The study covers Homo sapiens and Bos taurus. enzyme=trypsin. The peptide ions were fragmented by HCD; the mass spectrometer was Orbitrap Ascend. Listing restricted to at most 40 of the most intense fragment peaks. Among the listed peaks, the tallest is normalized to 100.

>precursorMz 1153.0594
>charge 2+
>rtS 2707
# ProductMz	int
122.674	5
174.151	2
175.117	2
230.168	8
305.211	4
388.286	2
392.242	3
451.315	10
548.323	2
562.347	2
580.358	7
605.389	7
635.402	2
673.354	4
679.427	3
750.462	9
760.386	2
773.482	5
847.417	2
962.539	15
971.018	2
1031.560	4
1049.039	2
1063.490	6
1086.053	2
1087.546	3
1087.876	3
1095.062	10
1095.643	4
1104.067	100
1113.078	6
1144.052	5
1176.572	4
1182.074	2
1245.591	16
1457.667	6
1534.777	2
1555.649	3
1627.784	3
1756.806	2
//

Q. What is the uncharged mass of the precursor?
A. The expression (m/z − 1.00728) × 2 evaluates to 2304.104 Da.

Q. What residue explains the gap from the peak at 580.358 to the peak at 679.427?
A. Observed difference: 99.069. Matching residue: valine (V). Residue mass: 99.068.

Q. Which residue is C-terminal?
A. K, lysine.

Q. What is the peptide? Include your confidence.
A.
#1 (tmtpro)-SSGHSSSELS(ph)PDAVEK(tmtpro): 99%

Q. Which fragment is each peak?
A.
* 451.315 = y1
* 580.358 = y2
* 679.427 = y3
* 750.462 = y4
* 962.539 = y6
* 392.242 = b1
* 673.354 = b4
* 760.386 = b5
* 847.417 = b6
* 1063.490 = b8
* 1176.572 = b9
* 1555.649 = b12
* 562.347 = y2-H2O
* 1031.560 = y7-H3PO4
* 1534.777 = y12-H3PO4
* 1245.591 = b10-H3PO4
* 1457.667 = b12-H3PO4
* 1627.784 = b14-H3PO4
* 1756.806 = b15-H3PO4
* 1104.067 = p-H3PO4++
* 1144.052 = p-H2O++
* 305.211 = whole tag

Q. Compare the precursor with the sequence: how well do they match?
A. The error is -3.9 ppm relative to the theoretical m/z of 1153.0639.